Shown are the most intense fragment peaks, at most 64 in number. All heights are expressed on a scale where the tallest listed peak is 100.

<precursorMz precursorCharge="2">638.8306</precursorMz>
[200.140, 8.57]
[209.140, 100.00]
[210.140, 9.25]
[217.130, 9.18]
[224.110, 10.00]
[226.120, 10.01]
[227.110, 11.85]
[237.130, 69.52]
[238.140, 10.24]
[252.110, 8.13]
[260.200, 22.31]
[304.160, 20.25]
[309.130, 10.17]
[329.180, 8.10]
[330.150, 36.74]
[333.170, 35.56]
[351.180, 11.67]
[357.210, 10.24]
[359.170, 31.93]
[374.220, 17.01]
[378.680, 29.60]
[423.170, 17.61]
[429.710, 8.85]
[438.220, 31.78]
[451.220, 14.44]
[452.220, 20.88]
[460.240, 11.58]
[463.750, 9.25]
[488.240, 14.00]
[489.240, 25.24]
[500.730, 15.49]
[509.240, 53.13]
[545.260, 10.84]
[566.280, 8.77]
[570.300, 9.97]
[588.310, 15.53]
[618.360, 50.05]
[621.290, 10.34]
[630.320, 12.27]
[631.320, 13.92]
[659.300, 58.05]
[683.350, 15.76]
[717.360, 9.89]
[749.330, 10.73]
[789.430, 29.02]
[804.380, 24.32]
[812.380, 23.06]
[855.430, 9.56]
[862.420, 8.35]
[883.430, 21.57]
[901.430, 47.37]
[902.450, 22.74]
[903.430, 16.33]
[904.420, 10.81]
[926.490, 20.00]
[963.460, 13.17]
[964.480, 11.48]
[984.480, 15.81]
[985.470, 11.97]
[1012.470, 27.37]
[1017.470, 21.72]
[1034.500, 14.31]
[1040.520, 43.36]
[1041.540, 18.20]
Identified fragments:
| m/z | ion |
|---|---|
| 260.200 | y2 |
| 618.360 | y5 |
| 789.430 | y7 |
| 926.490 | y8 |
| 463.750 | y8^2 |
| 1040.520 | y9 |
| 570.300 | y10^2 |
| 237.130 | b2 |
| 351.180 | b3 |
| 488.240 | b4 |
| 545.260 | b5 |
| 659.300 | b6 |
| 330.150 | b6^2 |
| 378.680 | b7^2 |
| 903.430 | b8 |
| 452.220 | b8^2 |
| 1017.470 | b9 |
| 509.240 | b9^2 |
| 357.210 | y3-NH3 |
| 333.170 | b3-H2O |
| 500.730 | b9-NH3^2 |
| 209.140 | a2 |
| 630.320 | parent-NH3^2 |
| 252.110 | internal NH |
| 309.130 | internal NHG |
Peptide: HVNHGNPFNLK (99%)
PTMs: none
Formula: C57H85N19O15
Calculated mass: 1275.6473 Da
Error: -0.5 ppm
Matched intensity: 54%
Species: Rattus norvegicus
Order not fixed by the main ion series: L10-K11

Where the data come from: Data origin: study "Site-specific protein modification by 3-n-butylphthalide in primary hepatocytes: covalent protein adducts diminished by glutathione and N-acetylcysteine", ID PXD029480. Taxonomy: Rattus norvegicus. Digest: trypsin. Instrument for these spectra: Q Exactive HF-X.